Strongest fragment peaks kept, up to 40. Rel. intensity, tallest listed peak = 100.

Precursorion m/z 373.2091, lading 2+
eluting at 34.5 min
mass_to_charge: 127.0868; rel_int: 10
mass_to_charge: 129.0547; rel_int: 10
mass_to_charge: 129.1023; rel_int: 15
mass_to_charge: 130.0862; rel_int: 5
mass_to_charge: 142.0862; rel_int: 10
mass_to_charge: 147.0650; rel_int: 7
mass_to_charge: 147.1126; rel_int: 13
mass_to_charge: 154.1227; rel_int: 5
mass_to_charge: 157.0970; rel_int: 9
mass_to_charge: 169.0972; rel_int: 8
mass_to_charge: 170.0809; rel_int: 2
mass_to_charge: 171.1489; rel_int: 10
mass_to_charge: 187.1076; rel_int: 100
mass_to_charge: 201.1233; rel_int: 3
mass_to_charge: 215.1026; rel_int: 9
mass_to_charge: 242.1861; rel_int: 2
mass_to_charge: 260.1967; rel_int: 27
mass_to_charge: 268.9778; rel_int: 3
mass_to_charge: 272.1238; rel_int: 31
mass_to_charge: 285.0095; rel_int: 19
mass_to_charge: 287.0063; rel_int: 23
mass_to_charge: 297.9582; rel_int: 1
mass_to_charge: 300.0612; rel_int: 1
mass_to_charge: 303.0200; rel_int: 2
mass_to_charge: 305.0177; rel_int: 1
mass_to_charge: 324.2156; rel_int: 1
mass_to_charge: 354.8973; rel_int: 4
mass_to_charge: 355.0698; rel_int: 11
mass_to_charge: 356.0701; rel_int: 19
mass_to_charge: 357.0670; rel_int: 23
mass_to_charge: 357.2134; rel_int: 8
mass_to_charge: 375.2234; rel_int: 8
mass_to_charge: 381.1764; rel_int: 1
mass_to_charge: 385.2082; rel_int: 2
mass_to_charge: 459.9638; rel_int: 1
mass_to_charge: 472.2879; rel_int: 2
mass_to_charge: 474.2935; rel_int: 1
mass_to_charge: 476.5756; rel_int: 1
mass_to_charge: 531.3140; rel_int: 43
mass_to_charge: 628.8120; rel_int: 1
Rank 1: DVGVDLK (confident)
Modified residues: none
Chemical formula: C32H56N8O12
Monoisotopic mass: 744.4018 Da
Error: +2.5 ppm
Matched intensity: 60%
Backbone bonds with an ion: 5 of 6
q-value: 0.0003
Taxon: Candidatus Thiodictyon
Observed mass: 744.404 Da
Fragment ions: 187.1076: a2, 531.3140: y5, 272.1238: b3, 260.1967: y2, 129.1023: y1-H2O, 147.1126: y1, 215.1026: b2, 157.0970: internal VG, 357.2134: y3-H2O, 375.2234: y3, 130.0862: y1-NH3, 385.2082: internal GVDL, 242.1861: y2-H2O, 474.2935: y4

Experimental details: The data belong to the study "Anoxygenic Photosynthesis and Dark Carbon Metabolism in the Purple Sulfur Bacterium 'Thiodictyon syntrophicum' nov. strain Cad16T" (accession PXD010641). The sample was taken from Candidatus Thiodictyon syntrophicum str. Cad16. Experimental condition: strain: Cad16T; genome: GCA_002813775.1; material: cells from in situ dialysis bag culture; medium: autotrophic Pfennig's medium II; setting: Lake Cadagno chemocline, in situ. Protease: trypsin. Instrument: Q Exactive, HCD.